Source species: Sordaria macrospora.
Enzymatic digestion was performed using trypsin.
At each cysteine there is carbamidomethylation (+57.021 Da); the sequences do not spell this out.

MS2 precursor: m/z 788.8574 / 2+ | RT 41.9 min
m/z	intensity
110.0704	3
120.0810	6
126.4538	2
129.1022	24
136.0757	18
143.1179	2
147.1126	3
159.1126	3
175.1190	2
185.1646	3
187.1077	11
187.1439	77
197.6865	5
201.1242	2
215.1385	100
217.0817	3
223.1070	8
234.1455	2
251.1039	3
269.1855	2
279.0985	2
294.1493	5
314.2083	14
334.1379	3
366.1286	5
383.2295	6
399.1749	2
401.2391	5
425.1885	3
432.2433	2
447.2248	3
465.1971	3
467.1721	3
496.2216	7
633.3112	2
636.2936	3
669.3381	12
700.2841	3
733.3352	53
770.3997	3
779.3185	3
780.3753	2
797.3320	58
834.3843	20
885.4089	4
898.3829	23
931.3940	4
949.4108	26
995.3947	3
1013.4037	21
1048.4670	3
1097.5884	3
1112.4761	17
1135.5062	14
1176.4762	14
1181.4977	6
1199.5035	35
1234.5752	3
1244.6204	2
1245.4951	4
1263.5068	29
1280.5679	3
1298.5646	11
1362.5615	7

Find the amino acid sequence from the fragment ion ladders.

With a charge of 2+, the precursor at m/z 788.8574 amounts to 1575.700 Da as a neutral molecule.

Reading from the C-terminal end, the y series starts at water plus a proton (19.018):
y1 147.1126: +128.0948 = K
y2 294.1493: +147.0367 = M(+15.99)
y3 425.1885: +131.0392 = M
y4 496.2216: +71.0331 = A
y6 700.2841: +204.0625 = a gap that fits G + M(+15.99) (order open)
y7 797.3320: +97.0479 = P
y8 898.3829: +101.0509 = T
y9 1013.4037: +115.0208 = D
y10 1176.4762: +163.0725 = Y
y11 1263.5068: +87.0306 = S
y12 1362.5615: +99.0547 = V
Mass difference, last y ion to MH+: 214.15 = a gap that fits L/I + T (order open)

b series, read from the N-terminus, beginning at a proton (1.007):
b2 215.1385: +214.1312 = a gap that fits L/I + T (order open)
b3 314.2083: +99.0698 = V
b4 401.2391: +87.0308 = S
b ion 780.3753: +379.1362 = an unresolved gap

Together the steps give <214.1312>VSYDTP<204.0625>AMM[+15.9949]K, with each open stretch written as its mass.

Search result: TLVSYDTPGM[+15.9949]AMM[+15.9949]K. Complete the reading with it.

214.1312 = TL (calculated 214.132)
204.0625 = GM[+15.9949] (calculated 204.057)
Total: 1575.698 Da calculated, 1575.700 Da from the precursor.

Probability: 95%
Identified fragments: 215.14: b2, 187.14: a2, 797.33: y7, 733.34: y7-CH4SO, 1199.50: y11-CH4SO, 1263.51: y11, 949.41: y9-CH4SO, 129.10: y1-H2O, 898.38: y8, 1013.40: y9, 834.38: y8-CH4SO, 136.08: immonium Y, 1112.48: y10-CH4SO, 1176.48: y10, 314.21: b3, 187.11: internal VS, 223.11: internal SY-CO, 1362.56: y12, 496.22: y4, 383.23: b4-H2O, 366.13: internal SYD, 294.15: y2, 401.24: b4, 1245.50: y11-H2O, 700.28: y6, 425.19: y3, 251.10: internal SY, 995.39: y9-H2O, 217.08: internal DT, 159.11: internal VS-CO, 147.11: y1, 465.20: internal VSYD, 399.17: y7++, 780.38: b7, 279.10: internal YD